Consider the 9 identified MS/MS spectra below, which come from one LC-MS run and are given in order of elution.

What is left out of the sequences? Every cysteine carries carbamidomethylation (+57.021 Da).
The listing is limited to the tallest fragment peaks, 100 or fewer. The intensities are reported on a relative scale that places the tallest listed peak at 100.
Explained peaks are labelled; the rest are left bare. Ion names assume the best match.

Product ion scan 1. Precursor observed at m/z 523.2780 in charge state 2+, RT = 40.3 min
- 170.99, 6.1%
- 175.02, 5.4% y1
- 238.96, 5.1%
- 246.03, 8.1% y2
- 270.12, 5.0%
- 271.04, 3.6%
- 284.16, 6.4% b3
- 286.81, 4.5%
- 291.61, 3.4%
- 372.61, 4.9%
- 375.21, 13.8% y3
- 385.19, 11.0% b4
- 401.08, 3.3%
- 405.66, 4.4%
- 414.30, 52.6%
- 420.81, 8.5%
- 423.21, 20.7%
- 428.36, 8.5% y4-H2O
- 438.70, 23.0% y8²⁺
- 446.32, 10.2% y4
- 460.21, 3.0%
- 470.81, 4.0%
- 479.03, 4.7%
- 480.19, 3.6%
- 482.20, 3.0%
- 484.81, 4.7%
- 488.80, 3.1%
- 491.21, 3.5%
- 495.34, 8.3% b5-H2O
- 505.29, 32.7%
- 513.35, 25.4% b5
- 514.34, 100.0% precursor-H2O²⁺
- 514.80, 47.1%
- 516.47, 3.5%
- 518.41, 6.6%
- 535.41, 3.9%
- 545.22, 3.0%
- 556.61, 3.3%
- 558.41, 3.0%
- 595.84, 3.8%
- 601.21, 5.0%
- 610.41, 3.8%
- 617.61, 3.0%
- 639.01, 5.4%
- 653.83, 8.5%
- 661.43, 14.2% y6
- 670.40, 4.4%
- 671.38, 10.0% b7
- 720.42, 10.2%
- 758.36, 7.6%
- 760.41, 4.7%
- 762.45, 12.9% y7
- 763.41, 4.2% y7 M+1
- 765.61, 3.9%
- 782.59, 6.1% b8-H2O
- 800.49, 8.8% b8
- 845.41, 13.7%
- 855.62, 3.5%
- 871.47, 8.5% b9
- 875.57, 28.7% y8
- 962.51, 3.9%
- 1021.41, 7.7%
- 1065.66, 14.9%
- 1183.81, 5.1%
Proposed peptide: GILTQSAEAR (prob. 0.99)
Formula: C43H76N14O16
Calculated mass: 1044.5564 Da
Intensity explained: 46%
Backbone bonds with an ion: 8 of 9
Source protein: Aminotransferase family protein, class I and II (dnm_019680, A0A975BI92)
Order not fixed by the main ion series: G1-I2

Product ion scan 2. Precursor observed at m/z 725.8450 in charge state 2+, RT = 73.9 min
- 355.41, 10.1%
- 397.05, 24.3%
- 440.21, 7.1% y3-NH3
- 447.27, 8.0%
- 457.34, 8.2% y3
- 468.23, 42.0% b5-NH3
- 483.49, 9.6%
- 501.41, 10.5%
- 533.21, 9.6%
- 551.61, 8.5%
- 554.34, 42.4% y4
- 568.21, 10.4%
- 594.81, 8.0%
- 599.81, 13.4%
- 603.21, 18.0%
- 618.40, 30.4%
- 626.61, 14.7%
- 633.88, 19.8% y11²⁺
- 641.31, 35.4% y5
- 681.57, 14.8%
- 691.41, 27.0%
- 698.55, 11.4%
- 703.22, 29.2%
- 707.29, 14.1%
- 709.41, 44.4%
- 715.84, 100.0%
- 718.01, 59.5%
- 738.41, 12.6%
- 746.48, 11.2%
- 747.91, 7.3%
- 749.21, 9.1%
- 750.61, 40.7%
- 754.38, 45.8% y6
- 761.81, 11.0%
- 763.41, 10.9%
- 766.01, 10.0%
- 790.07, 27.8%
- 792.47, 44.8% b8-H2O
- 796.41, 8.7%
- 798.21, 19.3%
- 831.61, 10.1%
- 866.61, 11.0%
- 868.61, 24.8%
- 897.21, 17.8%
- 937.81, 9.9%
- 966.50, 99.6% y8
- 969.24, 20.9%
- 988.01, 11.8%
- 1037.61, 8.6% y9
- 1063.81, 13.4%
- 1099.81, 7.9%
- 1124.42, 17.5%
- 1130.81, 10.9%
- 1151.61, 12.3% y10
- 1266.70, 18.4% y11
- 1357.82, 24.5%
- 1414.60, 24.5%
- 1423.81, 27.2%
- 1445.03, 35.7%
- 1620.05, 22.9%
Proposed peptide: LADNAPDLSPM[+15.9949]YK (prob. 0.95)
Formula: C63H99N15O22S
Calculated mass: 1449.6810 Da
Intensity explained: 29%
Backbone bonds with an ion: 8 of 12
Source protein: ATP synthase subunit alpha (atpA, A0A975BXY0)
Order not fixed by the main ion series: L1-A2, P6-D7, M11-K13

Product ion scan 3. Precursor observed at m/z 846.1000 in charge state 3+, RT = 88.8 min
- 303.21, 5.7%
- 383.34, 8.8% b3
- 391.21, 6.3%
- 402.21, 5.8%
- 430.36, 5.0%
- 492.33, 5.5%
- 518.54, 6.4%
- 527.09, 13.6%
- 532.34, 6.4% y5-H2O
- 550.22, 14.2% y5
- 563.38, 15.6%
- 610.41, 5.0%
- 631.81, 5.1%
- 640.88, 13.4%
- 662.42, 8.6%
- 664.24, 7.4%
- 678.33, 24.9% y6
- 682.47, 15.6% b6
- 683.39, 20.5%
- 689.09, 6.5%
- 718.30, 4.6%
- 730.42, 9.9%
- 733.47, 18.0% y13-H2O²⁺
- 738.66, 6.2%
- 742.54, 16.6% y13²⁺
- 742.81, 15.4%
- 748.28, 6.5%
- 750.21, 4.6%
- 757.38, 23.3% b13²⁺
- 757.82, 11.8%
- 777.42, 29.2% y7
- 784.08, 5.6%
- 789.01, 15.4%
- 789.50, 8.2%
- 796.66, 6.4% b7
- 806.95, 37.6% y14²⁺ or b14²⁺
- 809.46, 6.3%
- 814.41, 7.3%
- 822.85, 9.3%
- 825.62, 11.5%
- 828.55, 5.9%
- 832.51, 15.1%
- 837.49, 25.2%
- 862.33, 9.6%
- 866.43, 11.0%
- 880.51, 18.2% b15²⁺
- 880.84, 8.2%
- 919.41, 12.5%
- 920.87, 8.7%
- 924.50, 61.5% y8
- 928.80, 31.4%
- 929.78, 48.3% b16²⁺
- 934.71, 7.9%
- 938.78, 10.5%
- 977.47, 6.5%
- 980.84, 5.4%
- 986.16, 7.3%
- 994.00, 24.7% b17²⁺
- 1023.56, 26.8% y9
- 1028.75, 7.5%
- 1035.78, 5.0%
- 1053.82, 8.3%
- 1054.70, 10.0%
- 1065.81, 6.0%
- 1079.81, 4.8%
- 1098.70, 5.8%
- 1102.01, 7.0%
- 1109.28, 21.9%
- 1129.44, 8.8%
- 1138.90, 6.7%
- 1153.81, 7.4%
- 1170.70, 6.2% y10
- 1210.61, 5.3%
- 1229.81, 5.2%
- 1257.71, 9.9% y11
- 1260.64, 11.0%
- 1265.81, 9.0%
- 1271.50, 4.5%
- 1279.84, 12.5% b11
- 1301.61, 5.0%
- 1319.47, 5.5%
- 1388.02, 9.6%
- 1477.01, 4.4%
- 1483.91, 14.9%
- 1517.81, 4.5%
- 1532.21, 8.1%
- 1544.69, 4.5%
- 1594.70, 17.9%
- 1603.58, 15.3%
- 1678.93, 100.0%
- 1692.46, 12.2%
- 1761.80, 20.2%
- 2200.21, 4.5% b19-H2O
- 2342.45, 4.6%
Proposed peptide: ILRPSDNKEPESFVFVQCAGSR (prob. 0.99)
Formula: C110H174N32O35S
Calculated mass: 2535.2540 Da
Intensity explained: 35%
Backbone bonds with an ion: 11 of 21
Source protein: Quinone interacting membrane bound oxidoreductase, subunit A (qmoA, A0A975BUM0)
Order not fixed by the main ion series: I1-R3, P4-D6, K8-E9, P10-E11, C18-R22

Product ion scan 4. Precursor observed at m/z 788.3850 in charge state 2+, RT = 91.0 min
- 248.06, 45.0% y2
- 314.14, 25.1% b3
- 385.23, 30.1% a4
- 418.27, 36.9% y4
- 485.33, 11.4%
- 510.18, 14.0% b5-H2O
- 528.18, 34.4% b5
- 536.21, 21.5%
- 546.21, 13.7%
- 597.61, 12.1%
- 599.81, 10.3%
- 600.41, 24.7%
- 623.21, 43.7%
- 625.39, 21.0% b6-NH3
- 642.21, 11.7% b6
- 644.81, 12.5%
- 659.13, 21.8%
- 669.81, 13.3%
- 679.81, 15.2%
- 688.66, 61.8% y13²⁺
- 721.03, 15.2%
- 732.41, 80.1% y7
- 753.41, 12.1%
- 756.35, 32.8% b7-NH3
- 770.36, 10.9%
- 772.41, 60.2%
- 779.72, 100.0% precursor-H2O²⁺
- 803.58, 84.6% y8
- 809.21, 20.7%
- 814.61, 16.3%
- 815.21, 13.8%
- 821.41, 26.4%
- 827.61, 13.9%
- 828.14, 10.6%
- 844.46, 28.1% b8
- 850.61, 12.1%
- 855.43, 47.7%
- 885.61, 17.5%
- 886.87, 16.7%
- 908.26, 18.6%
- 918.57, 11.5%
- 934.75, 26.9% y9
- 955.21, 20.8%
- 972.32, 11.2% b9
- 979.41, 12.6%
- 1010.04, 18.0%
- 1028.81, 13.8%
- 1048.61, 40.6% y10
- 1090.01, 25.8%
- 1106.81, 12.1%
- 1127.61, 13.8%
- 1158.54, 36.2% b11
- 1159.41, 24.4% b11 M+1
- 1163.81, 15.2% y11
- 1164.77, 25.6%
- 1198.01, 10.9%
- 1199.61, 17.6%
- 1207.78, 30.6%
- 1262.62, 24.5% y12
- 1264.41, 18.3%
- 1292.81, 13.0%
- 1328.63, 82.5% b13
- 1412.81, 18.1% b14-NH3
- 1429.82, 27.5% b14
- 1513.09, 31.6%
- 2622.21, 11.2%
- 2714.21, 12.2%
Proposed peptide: AELVDNMAQDAGITK (prob. 0.99)
Formula: C65H110N18O25S
Calculated mass: 1574.7610 Da
Intensity explained: 53%
Backbone bonds with an ion: 11 of 14
Source protein: DNA-binding protein (hup, A0A975BPR6)
Order not fixed by the main ion series: A1-E2, D10-A11, G12-I13

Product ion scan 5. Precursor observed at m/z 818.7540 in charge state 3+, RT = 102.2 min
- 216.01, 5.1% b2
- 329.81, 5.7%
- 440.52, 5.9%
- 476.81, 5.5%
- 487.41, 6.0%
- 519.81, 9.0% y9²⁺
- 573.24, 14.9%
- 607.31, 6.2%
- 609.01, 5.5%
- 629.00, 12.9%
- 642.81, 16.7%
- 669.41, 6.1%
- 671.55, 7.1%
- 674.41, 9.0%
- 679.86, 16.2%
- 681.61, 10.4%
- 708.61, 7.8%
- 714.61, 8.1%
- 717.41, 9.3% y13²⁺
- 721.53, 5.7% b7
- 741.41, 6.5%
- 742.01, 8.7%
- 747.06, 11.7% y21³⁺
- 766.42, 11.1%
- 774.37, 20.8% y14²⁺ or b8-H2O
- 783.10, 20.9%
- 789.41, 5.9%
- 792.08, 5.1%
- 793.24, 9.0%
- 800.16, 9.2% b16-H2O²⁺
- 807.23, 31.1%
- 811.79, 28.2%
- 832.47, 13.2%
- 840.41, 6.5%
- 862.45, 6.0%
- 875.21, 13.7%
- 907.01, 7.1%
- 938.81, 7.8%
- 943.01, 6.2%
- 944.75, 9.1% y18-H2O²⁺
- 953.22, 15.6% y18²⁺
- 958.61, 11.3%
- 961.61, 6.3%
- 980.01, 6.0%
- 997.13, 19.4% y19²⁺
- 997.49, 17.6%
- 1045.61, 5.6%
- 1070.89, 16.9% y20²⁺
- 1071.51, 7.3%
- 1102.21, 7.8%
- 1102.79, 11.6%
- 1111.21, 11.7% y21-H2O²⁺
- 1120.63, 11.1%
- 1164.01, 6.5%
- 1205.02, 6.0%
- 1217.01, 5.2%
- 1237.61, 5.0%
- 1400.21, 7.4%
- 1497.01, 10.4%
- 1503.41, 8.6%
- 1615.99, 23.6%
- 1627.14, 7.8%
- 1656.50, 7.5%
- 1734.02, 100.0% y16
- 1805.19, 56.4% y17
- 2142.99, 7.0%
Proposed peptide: SQVFSTAADNQPAVSIHVLQGER (prob. 0.90)
Formula: C105H168N32O36
Calculated mass: 2453.2299 Da
Intensity explained: 37%
Backbone bonds with an ion: 8 of 22
Source protein: Chaperone protein DnaK (dnaK, A0A975BRW0)
Order not fixed by the main ion series: S1-Q2, A8-N10, Q11-V14, S15-R23

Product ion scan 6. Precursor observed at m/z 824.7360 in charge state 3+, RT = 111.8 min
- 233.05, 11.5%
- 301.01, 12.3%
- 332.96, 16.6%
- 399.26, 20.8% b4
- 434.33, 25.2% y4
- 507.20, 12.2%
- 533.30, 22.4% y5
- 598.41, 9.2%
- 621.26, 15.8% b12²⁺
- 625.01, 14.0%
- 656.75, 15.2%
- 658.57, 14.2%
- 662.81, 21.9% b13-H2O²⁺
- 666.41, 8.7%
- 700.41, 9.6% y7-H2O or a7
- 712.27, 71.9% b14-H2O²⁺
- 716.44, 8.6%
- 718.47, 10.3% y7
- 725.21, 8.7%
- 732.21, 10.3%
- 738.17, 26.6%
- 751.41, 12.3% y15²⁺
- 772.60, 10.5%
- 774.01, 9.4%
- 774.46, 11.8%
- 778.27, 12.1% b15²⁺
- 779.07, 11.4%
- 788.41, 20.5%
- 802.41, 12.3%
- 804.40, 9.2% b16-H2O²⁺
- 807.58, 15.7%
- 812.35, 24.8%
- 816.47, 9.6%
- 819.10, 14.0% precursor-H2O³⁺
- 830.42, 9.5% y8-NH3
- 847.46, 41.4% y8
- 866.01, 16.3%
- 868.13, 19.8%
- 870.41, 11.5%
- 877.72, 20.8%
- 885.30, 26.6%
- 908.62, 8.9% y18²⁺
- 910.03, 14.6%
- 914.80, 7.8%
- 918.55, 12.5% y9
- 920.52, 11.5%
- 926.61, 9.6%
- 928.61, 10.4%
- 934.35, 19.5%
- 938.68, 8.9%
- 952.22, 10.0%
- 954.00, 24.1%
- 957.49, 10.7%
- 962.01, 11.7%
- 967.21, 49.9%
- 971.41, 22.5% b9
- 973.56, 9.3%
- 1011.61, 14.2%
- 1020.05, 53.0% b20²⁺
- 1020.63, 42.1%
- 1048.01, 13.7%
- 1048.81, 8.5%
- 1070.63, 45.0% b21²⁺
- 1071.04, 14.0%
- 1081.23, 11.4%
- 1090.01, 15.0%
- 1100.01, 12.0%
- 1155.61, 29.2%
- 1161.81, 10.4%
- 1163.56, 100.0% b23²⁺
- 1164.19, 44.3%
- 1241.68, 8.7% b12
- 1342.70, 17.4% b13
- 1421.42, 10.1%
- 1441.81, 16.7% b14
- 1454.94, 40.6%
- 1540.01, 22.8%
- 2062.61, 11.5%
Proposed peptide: VAEVEEAENGNVTVIAENAVTGEK (prob. 0.99)
Formula: C103H170N28O42
Calculated mass: 2471.2027 Da
Intensity explained: 40%
Backbone bonds with an ion: 13 of 23
Source protein: Quinone interacting membrane bound oxidoreductase, subunit A (qmoA, A0A975BUM0)
Order not fixed by the main ion series: V1-V4, A7-N9, G10-V12, N18-A19, G22-E23

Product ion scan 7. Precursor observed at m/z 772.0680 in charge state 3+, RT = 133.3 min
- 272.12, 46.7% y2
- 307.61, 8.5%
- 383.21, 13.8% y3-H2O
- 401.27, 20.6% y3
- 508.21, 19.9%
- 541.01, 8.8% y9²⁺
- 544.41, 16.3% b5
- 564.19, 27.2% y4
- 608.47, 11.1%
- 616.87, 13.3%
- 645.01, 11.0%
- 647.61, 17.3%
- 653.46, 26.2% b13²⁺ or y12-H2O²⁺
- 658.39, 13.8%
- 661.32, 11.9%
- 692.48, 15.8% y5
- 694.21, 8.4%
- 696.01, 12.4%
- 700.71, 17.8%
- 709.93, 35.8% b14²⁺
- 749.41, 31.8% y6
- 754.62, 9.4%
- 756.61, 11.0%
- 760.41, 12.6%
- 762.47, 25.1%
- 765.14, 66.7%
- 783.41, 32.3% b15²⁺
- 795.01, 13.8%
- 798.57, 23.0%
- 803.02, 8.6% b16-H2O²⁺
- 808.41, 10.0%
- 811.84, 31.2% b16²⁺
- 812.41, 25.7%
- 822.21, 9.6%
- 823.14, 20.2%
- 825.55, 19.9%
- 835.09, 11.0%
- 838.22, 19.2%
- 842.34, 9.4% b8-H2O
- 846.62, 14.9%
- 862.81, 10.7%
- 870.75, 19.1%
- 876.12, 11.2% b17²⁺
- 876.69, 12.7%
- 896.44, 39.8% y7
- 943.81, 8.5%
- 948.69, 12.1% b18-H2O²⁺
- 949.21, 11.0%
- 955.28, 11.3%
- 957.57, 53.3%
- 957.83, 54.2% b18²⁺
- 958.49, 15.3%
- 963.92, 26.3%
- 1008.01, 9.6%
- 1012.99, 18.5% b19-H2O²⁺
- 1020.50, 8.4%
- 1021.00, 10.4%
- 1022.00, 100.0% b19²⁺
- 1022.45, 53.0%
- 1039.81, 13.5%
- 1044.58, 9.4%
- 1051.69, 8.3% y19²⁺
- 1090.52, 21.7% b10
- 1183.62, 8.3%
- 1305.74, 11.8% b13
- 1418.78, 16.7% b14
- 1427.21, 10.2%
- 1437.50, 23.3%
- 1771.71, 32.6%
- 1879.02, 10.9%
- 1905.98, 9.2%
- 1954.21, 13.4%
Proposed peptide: IVTTETTNMVSGAIFGQYEPR (prob. 0.99)
Formula: C101H160N26O34S
Calculated mass: 2313.1311 Da
Intensity explained: 43%
Backbone bonds with an ion: 11 of 20
Source protein: D-3-phosphoglycerate dehydrogenase (serA2, A0A975GS90)
Order not fixed by the main ion series: I1-V2, T3-E5, T6-V10, S11-G12, P20-R21

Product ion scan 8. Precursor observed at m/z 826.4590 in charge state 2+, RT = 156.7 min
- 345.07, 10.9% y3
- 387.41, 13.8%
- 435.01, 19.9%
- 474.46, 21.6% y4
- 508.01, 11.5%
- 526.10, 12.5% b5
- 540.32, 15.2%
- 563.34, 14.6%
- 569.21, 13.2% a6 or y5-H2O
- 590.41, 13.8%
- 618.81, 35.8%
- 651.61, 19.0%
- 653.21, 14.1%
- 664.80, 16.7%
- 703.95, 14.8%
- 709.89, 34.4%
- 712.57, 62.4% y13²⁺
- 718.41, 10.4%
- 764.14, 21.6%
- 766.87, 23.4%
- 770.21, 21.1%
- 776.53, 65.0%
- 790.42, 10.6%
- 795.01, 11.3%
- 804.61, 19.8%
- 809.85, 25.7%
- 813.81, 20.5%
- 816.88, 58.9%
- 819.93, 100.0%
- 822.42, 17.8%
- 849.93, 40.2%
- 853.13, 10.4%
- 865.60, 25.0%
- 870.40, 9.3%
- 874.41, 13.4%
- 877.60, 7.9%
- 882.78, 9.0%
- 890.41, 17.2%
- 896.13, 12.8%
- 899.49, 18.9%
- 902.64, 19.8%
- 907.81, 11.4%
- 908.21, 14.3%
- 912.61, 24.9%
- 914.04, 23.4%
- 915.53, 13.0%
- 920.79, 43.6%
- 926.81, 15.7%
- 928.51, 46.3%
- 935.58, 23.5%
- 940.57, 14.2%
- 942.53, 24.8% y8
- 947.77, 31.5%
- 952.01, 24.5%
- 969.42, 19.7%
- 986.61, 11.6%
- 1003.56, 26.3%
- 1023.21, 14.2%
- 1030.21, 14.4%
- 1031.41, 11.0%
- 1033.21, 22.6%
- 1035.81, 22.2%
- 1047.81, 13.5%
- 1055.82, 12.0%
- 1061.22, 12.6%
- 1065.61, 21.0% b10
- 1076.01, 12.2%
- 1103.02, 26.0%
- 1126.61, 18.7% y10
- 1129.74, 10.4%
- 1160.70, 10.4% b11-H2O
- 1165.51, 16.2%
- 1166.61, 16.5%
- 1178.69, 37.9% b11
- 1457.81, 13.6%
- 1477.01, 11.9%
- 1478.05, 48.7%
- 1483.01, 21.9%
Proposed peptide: EVPEAALNQILEAVR (prob. 0.99)
Formula: C72H122N20O24
Calculated mass: 1650.8941 Da
Intensity explained: 14%
Backbone bonds with an ion: 6 of 14
Source protein: Nitroreductase (dnm_041550, A0A975BME7)
Order not fixed by the main ion series: E1-V2, P3-A5, A6-L7, N8-I10, A13-R15

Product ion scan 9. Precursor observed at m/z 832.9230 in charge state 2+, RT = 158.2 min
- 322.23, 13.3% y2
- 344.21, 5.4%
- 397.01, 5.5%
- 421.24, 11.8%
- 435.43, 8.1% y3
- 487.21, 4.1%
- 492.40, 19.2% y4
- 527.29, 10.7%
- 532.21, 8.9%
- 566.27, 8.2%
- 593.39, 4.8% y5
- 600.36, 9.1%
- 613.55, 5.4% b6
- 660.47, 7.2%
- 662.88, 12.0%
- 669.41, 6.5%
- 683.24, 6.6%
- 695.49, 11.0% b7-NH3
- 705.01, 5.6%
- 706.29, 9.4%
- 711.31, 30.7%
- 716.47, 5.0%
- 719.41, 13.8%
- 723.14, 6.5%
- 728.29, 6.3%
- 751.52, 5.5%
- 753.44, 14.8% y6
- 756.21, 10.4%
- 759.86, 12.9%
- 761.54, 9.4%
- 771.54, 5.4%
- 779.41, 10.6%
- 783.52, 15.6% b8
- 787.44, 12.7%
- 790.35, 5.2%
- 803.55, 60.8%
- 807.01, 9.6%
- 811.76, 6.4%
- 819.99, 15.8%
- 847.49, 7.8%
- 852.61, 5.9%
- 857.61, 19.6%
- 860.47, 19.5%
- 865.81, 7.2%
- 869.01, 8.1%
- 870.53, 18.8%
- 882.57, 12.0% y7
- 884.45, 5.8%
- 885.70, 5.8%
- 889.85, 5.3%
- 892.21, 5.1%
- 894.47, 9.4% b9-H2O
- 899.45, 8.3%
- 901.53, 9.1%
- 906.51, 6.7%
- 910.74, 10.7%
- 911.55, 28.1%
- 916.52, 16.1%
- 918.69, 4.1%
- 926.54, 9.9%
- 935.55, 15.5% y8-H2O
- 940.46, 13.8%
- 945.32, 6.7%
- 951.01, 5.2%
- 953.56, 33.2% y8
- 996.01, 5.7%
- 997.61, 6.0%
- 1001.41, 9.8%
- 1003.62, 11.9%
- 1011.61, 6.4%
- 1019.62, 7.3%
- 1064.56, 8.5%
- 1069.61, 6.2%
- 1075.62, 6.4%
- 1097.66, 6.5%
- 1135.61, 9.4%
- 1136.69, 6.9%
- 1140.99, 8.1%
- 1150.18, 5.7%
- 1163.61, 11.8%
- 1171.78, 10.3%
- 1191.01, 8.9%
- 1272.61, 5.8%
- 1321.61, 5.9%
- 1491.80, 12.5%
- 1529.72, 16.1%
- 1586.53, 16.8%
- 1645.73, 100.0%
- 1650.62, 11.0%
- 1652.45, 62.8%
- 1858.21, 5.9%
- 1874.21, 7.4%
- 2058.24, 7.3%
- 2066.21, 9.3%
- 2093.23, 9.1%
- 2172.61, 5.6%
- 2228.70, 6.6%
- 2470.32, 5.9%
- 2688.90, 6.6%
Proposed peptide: DLGVDIVAECTGLFR (prob. 0.90)
Formula: C72H117N19O24S
Calculated mass: 1663.8240 Da
Intensity explained: 14%
Backbone bonds with an ion: 8 of 14
Source protein: Glyceraldehyde-3-phosphate dehydrogenase (gap, A0A975GN32)
Order not fixed by the main ion series: D1-I6, F14-R15

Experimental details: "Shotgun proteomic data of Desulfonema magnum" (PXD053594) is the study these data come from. In terms of species, the sample is from Desulfonema magnum str. Montpellier. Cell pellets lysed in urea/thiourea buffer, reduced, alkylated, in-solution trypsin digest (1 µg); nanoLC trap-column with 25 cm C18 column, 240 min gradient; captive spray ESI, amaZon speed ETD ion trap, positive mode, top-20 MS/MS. The sample: material: cells; medium: fumarate; extract: whole-cell lysate, in-solution tryptic digest (shotgun). Cleaved with trypsin. These spectra were measured on Bruker Daltonics amaZon series. Fragment m/z values are accurate only to about 0.5.